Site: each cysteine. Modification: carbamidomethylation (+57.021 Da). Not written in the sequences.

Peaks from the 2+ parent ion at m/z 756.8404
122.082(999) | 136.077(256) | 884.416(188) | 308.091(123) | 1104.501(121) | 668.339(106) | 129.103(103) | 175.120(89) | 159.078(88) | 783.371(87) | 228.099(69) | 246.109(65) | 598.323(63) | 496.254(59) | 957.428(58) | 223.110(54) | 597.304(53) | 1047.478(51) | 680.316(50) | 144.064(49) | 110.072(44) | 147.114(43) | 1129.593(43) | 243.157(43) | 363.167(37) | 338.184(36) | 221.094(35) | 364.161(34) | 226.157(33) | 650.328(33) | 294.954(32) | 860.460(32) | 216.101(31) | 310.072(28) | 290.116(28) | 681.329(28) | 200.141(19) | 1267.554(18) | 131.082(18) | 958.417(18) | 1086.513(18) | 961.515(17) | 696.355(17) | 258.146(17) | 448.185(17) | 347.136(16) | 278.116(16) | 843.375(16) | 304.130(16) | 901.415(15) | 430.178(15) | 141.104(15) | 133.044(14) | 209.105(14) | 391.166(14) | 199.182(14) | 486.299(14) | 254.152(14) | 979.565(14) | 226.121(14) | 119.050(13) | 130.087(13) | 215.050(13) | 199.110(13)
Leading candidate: TGSYGYTDATGTYR
Certainty: 99%
Mass error: +8.8 ppm
Matched intensity: 37%
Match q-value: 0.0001
From protein: Cuticle protein, putative (IscW_ISCW016304, B7P5P9)
Residues: 52-65
Taxon: Ixodes scapularis
Neutral mass: 1511.666 Da
Residues the ladder does not order: T1-G2, G11-T12
Peaks accounted for:
122.082(999) unknown | 136.077(256) immonium Y | 884.416(188) y8 | 308.091(123) unknown | 1104.501(121) y10 | 668.339(106) y6 | 129.103(103) unknown | 175.120(89) y1 | 159.078(88) b2 | 783.371(87) y7 | 228.099(69) b3-18 | 246.109(65) b3 | 598.323(63) unknown | 496.254(59) y4 | 957.428(58) unknown | 223.110(54) unknown | 597.304(53) y5 | 1047.478(51) y9 | 680.316(50) unknown | 144.064(49) unknown | 110.072(44) unknown | 147.114(43) unknown | 1129.593(43) unknown | 243.157(43) unknown | 363.167(37) unknown | 338.184(36) y2 | 221.094(35) unknown | 364.161(34) unknown | 226.157(33) unknown | 650.328(33) y6-18 | 294.954(32) unknown | 860.460(32) unknown | 216.101(31) unknown | 310.072(28) unknown | 290.116(28) unknown | 681.329(28) unknown | 200.141(19) unknown | 1267.554(18) y11 | 131.082(18) a2 | 958.417(18) unknown | 1086.513(18) unknown | 961.515(17) unknown | 696.355(17) unknown | 258.146(17) unknown | 448.185(17) b5-18 | 347.136(16) unknown | 278.116(16) unknown | 843.375(16) unknown | 304.130(16) unknown | 901.415(15) unknown | 430.178(15) unknown | 141.104(15) unknown | 133.044(14) unknown | 209.105(14) unknown | 391.166(14) b4-18 | 199.182(14) unknown | 486.299(14) unknown | 254.152(14) unknown | 979.565(14) unknown | 226.121(14) unknown | 119.050(13) unknown | 130.087(13) unknown | 215.050(13) unknown | 199.110(13) unknown

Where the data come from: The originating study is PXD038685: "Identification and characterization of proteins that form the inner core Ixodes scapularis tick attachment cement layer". Species listed for the study: Ixodes scapularis and Oryctolagus cuniculus. Conditions of this sample: extract: urea protein extract, trypsin digest. Cleavage enzyme: trypsin. The spectra were recorded on Q Exactive HF.